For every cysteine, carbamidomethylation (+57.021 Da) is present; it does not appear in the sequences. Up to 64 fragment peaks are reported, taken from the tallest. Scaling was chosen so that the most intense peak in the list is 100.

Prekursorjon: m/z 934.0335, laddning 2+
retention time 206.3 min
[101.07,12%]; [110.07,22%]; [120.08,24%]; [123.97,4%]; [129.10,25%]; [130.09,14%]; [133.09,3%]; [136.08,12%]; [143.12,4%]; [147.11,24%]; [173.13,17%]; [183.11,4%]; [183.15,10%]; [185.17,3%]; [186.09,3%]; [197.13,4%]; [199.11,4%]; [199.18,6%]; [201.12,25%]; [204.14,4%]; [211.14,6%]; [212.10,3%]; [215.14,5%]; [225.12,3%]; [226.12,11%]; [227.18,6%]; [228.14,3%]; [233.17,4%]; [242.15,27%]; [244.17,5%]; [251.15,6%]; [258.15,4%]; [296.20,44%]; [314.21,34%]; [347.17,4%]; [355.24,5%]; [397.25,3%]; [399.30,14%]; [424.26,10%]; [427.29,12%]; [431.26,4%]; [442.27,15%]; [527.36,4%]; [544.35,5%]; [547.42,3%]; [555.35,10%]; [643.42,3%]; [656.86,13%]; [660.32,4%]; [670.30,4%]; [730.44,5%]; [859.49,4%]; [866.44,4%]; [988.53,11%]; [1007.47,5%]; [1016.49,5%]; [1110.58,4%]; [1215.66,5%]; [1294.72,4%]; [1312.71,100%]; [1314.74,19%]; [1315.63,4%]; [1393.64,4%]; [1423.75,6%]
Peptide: ISLLQPQVEESVLNLGK, probability 0.99
Mods: none
Monoisotopic mass: 1866.0462 Da
Mass error: +3.3 ppm
Precursor neutral mass: 1866.052 Da
Peak labels:
147.11 → y1
204.14 → y2
431.26 → y4
544.35 → y5
643.42 → y6
730.44 → y7
859.49 → y8
988.53 → y9
1215.66 → y11
1312.71 → y12
656.86 → y12²⁺
201.12 → b2
314.21 → b3
427.29 → b4
555.35 → b5
129.10 → y1-H2O
130.09 → y1-NH3
1423.75 → y13-NH3
183.11 → b2-H2O
296.20 → b3-H2O
173.13 → a2
399.30 → a4
527.36 → a5
199.18 → internal LL-CO
226.12 → internal QP
227.18 → internal LL
228.14 → internal QV
242.15 → internal LQ
355.24 → internal LLQ
442.27 → internal SLLQ
670.30 → internal PQVEES
101.07 → Imm-Q

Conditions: Biological source: Homo sapiens. The spectra were recorded with HCD fragmentation.